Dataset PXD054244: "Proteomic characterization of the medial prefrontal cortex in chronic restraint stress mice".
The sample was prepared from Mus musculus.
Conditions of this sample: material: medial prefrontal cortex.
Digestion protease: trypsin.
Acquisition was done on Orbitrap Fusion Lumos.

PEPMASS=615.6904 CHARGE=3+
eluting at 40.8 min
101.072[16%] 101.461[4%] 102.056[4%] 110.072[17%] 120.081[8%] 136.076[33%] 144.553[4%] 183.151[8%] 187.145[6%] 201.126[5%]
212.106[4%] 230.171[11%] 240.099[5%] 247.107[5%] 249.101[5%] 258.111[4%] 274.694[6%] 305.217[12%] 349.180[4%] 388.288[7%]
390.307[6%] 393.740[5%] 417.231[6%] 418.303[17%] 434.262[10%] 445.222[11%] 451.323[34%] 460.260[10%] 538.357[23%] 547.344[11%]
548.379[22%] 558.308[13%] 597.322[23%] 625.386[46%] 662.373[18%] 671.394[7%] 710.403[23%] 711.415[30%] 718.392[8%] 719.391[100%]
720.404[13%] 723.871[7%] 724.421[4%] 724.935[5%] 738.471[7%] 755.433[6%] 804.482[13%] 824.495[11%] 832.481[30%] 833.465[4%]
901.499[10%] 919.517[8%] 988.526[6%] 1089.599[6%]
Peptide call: [+304.2071]-IEDGISSTLSSK[+304.2071] (confidence 0.99)
Modifications: a TMTpro tag on the N-terminus and a TMTpro tag on K12 | Elemental formula: C67[13C]14H139N15[15N]4O28 | Calculated monoisotopic mass: 1844.0388 Da | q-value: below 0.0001 | Protein's organism: Mus musculus | Observed mass: 1844.049 Da | Residues whose order the peaks leave open: S7-T8
Interpreted peaks:
ion	m/z
b4	719.391
y3	625.386
y1	451.323
b5	832.481
y2	538.357
b3	662.373
b1	418.303
a5	804.482
whole tag	305.217
b2	547.344
b6-H2O	901.499
b6	919.517
y4	738.471
b8-H2O	1089.599
b7-H2O	988.526
a1	390.307
int(IS)	201.126
imm E	102.056